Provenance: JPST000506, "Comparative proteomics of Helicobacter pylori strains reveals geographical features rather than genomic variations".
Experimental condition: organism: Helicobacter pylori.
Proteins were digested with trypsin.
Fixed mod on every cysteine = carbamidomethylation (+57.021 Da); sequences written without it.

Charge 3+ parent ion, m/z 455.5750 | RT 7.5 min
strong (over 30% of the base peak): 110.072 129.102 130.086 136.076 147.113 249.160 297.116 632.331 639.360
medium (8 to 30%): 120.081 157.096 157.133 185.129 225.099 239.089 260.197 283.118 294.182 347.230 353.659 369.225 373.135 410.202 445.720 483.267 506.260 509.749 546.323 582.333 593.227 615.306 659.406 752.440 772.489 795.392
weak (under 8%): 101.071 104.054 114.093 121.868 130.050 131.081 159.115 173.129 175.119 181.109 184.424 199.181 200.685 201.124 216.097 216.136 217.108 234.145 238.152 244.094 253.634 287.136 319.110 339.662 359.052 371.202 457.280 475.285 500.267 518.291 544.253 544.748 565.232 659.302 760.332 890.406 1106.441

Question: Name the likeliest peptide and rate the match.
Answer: HSCAHLLAQSLK - 0.99

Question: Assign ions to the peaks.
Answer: 101.071 imm. Q, 110.072 imm. H, 129.102 y1-H2O, 130.086 y1-NH3, 147.113 y1, 157.133 LA-CO internal, 173.129 SL-CO internal, 185.129 LA internal, 201.124 SL internal, 216.097 QS internal, 225.099 b2, 238.152 y4++, 260.197 y2, 287.136 AQS internal, 297.116 b5++, 319.110 SCA internal, 347.230 y3, 353.659 b6++, 410.202 b7++, 445.720 b8++, 457.280 y4-H2O, 475.285 y4, 509.749 b9++, 544.253 b10-H2O++, 544.748 b10-NH3++, 546.323 y5, 565.232 a5, 593.227 b5, 659.406 y6, 772.489 y7

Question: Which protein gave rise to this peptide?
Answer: Threonine--tRNA ligase (thrS, P56071, Helicobacter pylori), residues 52 to 63.

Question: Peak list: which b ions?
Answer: b2, b5, b6, b7, b8 and b9.

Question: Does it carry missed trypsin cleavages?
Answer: Zero missed sites.

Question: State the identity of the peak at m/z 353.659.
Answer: m/z 353.659 = b6++; the first 6 residues (HSCAHL), charge 2+.